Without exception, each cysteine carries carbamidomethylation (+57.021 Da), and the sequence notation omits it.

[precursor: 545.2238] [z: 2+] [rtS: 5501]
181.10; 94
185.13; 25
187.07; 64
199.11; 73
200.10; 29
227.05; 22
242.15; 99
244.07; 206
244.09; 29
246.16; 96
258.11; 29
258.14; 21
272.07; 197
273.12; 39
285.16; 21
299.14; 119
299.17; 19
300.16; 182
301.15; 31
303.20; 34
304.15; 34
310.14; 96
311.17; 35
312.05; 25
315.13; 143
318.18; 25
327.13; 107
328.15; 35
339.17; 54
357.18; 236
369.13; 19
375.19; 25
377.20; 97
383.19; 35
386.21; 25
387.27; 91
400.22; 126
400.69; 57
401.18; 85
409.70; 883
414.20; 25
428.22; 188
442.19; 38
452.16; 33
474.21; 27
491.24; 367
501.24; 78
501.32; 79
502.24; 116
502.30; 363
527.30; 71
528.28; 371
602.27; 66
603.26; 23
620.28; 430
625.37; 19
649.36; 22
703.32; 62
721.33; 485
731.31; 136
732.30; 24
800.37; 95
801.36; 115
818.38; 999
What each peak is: y2 +AR 246.16, y3 +M 377.20, y4 +N 491.24, y5 +E 620.28, y6 +T 721.33, y7 +P 818.38, y7++ 409.70, b2 +(pyro)-QC 272.07, b3 +P 369.13, y4-NH3 474.21, y5-H2O 602.27, y5-NH3 603.26, y6-H2O 703.32, y7-H2O 800.37, y7-H2O++ 400.69, y7-NH3++ 401.18, b4-H2O 452.16, a2 244.07, int PT-H2O 181.10, int PT 199.11, int PTE-H2O 310.14, int PTE 328.15, int PTEN 442.19
Suggested sequence: (pyro)-QCPTENMAR
Certainty: very high
Modified residues: cyclisation to pyroglutamate on the N-terminus | Elemental formula: C42H68N14O16S2 | Theoretical neutral mass: 1088.4379 Da | Share of listed intensity explained: 58% | From protein: U4/U6 small nuclear ribonucleoprotein Prp3 (PRPF3, O43395) | Protein positions: 650-658 | Organism: Homo sapiens

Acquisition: The material is from Homo sapiens. Sample details: run type: fraction series; material: cell lysate tryptic digest; method: 2D SCX-RP UHPLC-MS/MS, long gradients; fraction: SCX flow-through. Digested with trypsin. Fragmentation by HCD.